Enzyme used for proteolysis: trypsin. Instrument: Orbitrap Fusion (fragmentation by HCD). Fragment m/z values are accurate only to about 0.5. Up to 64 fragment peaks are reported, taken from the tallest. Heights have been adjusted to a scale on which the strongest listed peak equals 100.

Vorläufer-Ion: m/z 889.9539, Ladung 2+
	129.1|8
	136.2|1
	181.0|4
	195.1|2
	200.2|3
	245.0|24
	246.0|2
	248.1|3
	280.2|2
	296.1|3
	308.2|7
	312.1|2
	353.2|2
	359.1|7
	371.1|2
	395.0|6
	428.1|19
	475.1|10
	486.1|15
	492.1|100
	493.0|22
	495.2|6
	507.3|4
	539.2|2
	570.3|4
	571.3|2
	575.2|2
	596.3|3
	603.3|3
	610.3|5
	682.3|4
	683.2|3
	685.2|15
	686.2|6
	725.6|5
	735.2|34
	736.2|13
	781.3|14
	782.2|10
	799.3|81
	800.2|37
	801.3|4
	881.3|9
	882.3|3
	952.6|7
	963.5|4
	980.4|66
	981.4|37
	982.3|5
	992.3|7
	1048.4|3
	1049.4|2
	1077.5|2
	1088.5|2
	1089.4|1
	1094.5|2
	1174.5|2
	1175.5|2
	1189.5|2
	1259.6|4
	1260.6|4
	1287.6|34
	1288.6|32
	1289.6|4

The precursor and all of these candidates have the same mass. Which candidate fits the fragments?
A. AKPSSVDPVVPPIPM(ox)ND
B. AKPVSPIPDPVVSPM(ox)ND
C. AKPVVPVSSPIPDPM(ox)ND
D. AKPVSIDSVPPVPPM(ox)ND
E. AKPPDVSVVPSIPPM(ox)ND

A. In terms of matched b and y ions, the counts are 15 for A, 5 for B, 7 for C, 8 for D and 7 for E.

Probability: 99%
Matched peaks:
- 248.1: y2
- 395.0: y3
- 492.1: y4
- 799.3: y7
- 200.2: b2
- 570.3: b6
- 685.2: b7
- 980.4: b10
- 1077.5: b11
- 1174.5: b12
- 1287.6: b13
- 475.1: y4-NH3
- 781.3: y7-H2O
- 963.5: b10-NH3
- 1259.6: a13
- 493.0: y4 iso1
- 571.3: b6 iso1
- 686.2: b7 iso1
- 800.2: y7 iso1
- 981.4: b10 iso1
- 1288.6: b13 iso1